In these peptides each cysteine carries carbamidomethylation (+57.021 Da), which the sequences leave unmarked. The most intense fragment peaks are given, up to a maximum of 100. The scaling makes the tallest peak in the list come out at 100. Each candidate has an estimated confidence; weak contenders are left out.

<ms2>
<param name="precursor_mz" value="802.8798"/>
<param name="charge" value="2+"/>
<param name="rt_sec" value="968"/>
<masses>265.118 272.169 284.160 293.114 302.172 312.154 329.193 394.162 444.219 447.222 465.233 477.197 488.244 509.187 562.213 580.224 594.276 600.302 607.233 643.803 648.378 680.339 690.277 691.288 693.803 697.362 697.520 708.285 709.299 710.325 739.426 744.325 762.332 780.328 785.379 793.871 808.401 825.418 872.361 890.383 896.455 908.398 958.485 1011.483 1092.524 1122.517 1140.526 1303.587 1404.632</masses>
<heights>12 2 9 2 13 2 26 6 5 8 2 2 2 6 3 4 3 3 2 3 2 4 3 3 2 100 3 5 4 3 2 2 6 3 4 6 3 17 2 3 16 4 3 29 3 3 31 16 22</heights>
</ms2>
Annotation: 272.169 is y2 +PR; 329.193 is y3 +G; 444.219 is y4 +D; 600.302 is y6 +GV; 697.362 is y7 +P; 825.418 is y8 +Q; 896.455 is y9 +A; 1011.483 is y10 +D; 1140.526 is y11 +E; 1303.587 is y12 +Y; 1404.632 is y13 +T; 302.172 is b3 +TVT; 465.233 is b4 +Y; 594.276 is b5 +E; 709.299 is b6 +D; 908.398 is b8 +AQ; 680.339 is y7-NH3; 808.401 is y8-NH3; 1122.517 is y11-H2O; 284.160 is b3-H2O; 447.222 is b4-H2O; 691.288 is b6-H2O; 762.332 is b7-H2O; 890.383 is b8-H2O; 793.871 is precursor-H2O^2; 265.118 is int(TY); 293.114 is int(YE); 394.162 is int(TYE); 509.187 is int(TYED)
Best candidate: TVTYEDAQPGVDGPR
Estimated confidence: very high, 99%
Monoisotopic mass: 1603.7478 Da
Error: -1.7 ppm
Protein match: histidine kinase (todK, Q1CX03)
Location: 209-223
Species: Myxococcus xanthus

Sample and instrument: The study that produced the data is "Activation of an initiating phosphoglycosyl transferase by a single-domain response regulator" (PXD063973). The sample material stems from Myxococcus xanthus DK 1622. Sample conditions: strain: DK1622 background; material: cells. Protein cleavage by trypsin. Fragmentation by HCD; spectra measured on Orbitrap Exploris 480.